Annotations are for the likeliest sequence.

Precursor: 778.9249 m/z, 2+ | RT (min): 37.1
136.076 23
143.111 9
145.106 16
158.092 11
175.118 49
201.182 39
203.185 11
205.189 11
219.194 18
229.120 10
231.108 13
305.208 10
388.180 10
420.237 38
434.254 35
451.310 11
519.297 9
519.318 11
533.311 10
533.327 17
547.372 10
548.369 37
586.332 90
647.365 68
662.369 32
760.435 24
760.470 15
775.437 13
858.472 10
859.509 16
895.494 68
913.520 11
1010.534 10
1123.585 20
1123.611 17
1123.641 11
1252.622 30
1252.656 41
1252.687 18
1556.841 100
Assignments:
y1: 175.118
y7: 895.494
y8: 1010.534
y9: 1123.611
b1: 434.254
b3: 662.369
b4: 775.437
y1-17: 158.092
y3-17: 388.180
b5-18: 858.472
immonium Y: 136.076
Possible peptides:
1. (itraq8)-ELDLTYITER (prob. 99%)
Modifications: an iTRAQ 8-plex tag on the N-terminus
Formula: C62[13C]7H113N16[15N]O23
Mass error: -3.1 ppm
Share of listed intensity explained: 28%
Cleavages seen: 5 of 9
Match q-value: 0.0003
Order taken from the database: T5-E9

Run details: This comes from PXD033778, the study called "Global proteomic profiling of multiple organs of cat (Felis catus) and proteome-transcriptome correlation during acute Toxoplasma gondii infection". The sample under study is from Felis catus. The protein sample was treated with trypsin for digestion. Measured on TripleTOF 5600.